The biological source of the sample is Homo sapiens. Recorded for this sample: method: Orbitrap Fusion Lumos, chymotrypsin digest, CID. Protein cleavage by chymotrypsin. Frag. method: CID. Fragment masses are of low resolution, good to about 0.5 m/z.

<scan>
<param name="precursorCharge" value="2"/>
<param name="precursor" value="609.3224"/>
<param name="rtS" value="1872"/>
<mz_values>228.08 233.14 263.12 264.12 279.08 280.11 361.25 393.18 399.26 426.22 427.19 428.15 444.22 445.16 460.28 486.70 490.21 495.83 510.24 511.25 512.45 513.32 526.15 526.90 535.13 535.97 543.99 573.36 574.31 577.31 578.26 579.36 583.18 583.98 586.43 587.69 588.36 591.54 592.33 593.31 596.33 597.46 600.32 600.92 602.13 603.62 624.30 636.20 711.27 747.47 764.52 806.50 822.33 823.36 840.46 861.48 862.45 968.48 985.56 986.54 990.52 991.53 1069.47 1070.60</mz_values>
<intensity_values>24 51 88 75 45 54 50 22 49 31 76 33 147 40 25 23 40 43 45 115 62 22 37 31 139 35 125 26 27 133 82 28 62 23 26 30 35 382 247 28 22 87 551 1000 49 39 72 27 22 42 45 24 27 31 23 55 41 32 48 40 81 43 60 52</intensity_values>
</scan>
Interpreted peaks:
233.14,y2 +TL
361.25,y3 +K
490.21,y4 +E
577.31,y5 +S
747.47,y7 +GL
861.48,y8 +N
990.52,y9 +E
228.08,b2 +QV
985.56,b9
543.99,b10(2+) +T
510.24,b5-18
511.25,b5-17
624.30,b6-17
711.27,b7-17
840.46,b8-17
968.48,b9-17
1069.47,b10-17
600.32,p-18(2+)
991.53,y9 M+1
Leading candidate: QVENGLSEKTL
Confidence: 99%
Modifications: none
Molecular formula: C51H88N14O20
Calculated monoisotopic mass: 1216.6299 Da
Intensity explained: 31%
Backbone bonds with an ion: 8 of 10
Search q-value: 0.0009
Protein match: Plasma serine protease inhibitor (SERPINA5, P05154)
Organism: Homo sapiens
Residues whose order the peaks leave open: Q1-V2, G5-L6